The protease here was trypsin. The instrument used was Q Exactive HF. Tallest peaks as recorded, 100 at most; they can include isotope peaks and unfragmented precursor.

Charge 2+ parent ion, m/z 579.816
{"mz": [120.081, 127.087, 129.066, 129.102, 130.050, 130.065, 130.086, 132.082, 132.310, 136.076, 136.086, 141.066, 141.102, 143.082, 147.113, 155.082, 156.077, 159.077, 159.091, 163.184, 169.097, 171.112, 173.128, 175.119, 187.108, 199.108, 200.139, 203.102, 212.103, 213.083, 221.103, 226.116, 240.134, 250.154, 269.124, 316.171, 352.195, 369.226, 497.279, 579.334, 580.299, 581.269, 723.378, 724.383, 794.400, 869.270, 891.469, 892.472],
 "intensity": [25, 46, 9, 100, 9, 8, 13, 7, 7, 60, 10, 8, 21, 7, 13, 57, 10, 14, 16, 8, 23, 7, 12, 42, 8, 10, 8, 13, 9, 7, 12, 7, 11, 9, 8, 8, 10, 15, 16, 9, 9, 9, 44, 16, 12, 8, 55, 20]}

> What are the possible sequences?
GPLPAPEQPPR (confidence 0.99)

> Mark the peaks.
y1 175.119, y3 369.226, y4 497.279, y6 723.378, y8 891.469, b2 155.082, y3-NH3 352.195, b3-H2O 250.154, a2 127.087, y6 M+1 724.383, y8 M+1 892.472

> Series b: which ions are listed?
b2.

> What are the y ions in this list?
y1, y3, y4, y6 and y8.

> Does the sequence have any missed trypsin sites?
No.

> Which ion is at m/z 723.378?
You are looking at y6 at m/z 723.378, which corresponds to the last 6 residues (PEQPPR), charge 1+.